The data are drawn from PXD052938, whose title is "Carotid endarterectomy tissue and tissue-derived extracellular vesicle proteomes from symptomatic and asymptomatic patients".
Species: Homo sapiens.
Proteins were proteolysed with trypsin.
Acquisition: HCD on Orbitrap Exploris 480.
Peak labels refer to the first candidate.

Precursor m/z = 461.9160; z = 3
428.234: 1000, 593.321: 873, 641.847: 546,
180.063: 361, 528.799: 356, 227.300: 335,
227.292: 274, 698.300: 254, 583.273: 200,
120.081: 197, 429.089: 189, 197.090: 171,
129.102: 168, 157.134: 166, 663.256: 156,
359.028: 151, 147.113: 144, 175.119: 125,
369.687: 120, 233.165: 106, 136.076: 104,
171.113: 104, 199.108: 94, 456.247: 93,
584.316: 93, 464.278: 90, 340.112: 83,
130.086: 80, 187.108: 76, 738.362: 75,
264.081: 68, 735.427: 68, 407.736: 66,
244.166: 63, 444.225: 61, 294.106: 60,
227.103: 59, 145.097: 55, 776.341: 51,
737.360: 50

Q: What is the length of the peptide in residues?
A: Residue count: 11.

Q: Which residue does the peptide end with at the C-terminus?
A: Residue: arginine (R).

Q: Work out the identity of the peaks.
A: 175.119 is y1+ +R, 407.736 is y6++, 464.278 is y7++ +L, 528.799 is y8++ +E, 593.321 is y9++ +E, 641.847 is y10++ +P, 428.234 is y10+++, 199.108 is b2+ +TP, 584.316 is y9-H2O++, 171.113 is a2+

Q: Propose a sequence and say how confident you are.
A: TPEELLRQNQR, probability 0.99